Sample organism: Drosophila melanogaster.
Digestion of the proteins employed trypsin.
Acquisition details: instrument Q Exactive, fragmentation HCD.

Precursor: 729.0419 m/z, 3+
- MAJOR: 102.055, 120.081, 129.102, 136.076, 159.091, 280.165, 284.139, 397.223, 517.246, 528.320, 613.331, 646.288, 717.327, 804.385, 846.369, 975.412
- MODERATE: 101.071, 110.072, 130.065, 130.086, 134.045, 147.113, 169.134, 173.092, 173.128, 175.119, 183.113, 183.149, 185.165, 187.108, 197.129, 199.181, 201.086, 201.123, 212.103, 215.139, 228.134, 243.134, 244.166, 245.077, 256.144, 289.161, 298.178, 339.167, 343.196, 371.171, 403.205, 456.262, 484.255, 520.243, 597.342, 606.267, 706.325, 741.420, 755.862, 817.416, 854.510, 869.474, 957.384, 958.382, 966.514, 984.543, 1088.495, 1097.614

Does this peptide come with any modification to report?
Nope.

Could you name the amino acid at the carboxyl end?
Arginine, symbol R.

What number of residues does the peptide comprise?
The peptide is 20 residues long.

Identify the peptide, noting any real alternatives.
VKDLDALGTALLEEAENNNR (confidence 99%)

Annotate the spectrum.
m/z 175.119: y1
m/z 289.161: y2
m/z 403.205: y3
m/z 517.246: y4
m/z 646.288: y5
m/z 717.327: y6
m/z 846.369: y7
m/z 975.412: y8
m/z 1088.495: y9
m/z 343.196: b3
m/z 984.543: b10
m/z 1097.614: b11
m/z 958.382: y8-17
m/z 966.514: b10-18
m/z 484.255: b10-17^2
m/z 597.342: b12-17^2
m/z 102.055: immonium E

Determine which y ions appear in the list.
y1, y2, y3, y4, y5, y6, y7, y8 and y9.

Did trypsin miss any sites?
Yes: after K2 (1 in all).